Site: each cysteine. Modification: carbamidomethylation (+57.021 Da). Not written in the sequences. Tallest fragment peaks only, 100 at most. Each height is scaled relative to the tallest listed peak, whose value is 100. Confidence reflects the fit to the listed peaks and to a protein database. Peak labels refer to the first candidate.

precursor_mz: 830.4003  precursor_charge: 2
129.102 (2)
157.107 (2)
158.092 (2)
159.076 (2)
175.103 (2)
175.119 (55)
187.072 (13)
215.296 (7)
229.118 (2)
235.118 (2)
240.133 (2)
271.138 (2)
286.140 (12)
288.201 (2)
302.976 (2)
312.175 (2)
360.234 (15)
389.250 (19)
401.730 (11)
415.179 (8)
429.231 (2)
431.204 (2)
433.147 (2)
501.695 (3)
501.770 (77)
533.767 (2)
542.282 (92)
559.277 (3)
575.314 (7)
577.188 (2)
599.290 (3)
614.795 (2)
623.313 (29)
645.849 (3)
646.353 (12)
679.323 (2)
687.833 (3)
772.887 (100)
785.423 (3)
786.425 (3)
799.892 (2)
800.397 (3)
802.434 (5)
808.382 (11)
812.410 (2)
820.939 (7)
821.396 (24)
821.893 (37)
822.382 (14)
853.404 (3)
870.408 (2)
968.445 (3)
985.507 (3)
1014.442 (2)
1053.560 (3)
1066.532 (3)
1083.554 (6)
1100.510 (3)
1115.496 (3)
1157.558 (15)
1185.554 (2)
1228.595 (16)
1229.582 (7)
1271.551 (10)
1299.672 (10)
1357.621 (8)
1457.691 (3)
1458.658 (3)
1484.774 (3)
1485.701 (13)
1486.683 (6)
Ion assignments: 772.89: y15 2+ | 501.77: y9 2+ | 175.12: y1 | 821.89: precursor-NH3 2+ | 623.31: y12 2+ | 821.40: precursor-H2O 2+ | 389.25: y3 | 1228.60: y12-NH3 | 1157.56: y11-NH3 | 187.07: b2 | 646.35: y6 | 286.14: b3 | 1271.55: b13 | 1357.62: y13-NH3 | 415.18: b4 | 575.31: y5 | 985.51: y9-NH3 | 559.28: y10 2+ | 785.42: y7-NH3 | 687.83: y13 2+ | 1014.44: b10 | 159.08: a2 | 158.09: y1-NH3 | 229.12: internal VE | 679.32: y13-NH3 2+ | 614.80: y12-NH3 2+ | 157.11: y1-H2O | 288.20: y2
Leading candidate: DAVEAGDAERAGETLR
Conf.: 0.99
Mods: none
Formula: C66H110N22O28
Monoisotopic mass: 1658.7860 Da
Precursor mass error: +0.0 ppm
Cleavages seen: 11 of 15
Order taken from the database: A5-G6, A8-R10, G12-E13

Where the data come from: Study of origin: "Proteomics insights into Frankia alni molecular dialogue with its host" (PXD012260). The sample was obtained from Frankia alni ACN14a. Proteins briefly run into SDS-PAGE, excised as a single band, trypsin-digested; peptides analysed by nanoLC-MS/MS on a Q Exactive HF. Conditions of this sample: strain: ACN14a. Digest: trypsin.